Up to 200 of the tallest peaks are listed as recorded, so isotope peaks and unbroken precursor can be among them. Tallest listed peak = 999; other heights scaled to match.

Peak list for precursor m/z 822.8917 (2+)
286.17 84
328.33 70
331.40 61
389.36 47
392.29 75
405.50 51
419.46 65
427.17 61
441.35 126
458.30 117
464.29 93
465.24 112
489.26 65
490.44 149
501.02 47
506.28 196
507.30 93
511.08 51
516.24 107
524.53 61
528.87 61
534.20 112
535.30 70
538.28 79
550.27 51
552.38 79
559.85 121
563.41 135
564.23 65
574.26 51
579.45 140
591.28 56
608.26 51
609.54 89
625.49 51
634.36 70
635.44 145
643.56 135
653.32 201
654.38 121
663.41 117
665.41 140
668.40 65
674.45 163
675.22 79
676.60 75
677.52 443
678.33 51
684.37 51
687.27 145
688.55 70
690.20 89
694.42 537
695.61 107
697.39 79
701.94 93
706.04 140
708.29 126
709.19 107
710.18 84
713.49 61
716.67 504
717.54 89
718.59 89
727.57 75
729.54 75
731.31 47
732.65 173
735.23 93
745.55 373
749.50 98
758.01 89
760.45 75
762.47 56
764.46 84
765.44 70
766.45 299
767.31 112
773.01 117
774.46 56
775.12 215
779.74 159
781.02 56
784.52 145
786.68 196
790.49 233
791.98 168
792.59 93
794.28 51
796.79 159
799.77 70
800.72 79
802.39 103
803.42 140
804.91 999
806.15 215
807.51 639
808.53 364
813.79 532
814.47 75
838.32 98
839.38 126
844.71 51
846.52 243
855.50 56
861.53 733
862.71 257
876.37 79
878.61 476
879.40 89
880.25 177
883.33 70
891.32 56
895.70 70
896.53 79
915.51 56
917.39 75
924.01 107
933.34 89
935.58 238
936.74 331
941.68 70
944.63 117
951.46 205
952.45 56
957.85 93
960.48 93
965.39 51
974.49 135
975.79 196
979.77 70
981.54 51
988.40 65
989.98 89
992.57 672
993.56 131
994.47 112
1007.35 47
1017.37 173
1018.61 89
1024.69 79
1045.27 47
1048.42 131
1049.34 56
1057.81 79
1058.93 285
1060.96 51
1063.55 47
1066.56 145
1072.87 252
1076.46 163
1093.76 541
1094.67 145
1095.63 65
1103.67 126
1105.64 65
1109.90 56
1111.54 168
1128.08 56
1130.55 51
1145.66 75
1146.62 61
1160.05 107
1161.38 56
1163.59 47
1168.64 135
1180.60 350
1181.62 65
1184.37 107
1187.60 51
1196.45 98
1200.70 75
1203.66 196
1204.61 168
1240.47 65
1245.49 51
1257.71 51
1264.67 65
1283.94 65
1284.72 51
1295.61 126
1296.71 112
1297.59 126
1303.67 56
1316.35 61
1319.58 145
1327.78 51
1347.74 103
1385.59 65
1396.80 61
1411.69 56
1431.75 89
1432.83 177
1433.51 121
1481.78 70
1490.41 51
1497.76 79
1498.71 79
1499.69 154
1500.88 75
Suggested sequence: FSDDSTGGAIDFTAIK 99%
Calculated mass: 1643.7679 Da
Error: +0.6 ppm
Intensity explained: 30%
Cleavages seen: 14 of 15
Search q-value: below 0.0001
Precursor neutral mass: 1643.769 Da
Stretches of unproven order: F12-T13
Assignments: 331.40 y3, 579.45 y5, 694.42 y6, 807.51 y7, 878.61 y8, 935.58 y9, 992.57 y10, 1093.76 y11, 1180.60 y12, 1295.61 y13, 706.04 y14 2+, 1497.76 y15, 465.24 b4, 552.38 b5, 653.32 b6, 838.32 b9, 951.46 b10, 1066.56 b11, 1385.59 b14, 1498.71 b15, 790.49 y7-NH3, 861.53 y8-NH3, 534.20 b5-H2O, 813.79 p-H2O 2+, 695.61 y6 iso1, 808.53 y7 iso1, 862.71 y8-NH3 iso1, 952.45 b10 iso1, 993.56 y10 iso1, 1094.67 y11 iso1, 1181.62 y12 iso1, 1296.71 y13 iso1

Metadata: Species listed for the study: Bathymodiolus thermophilus and Bathymodiolus azoricus. Sample details: material: gill tissue. Digest: trypsin. MS2 resolution: low (0.5 m/z tolerance).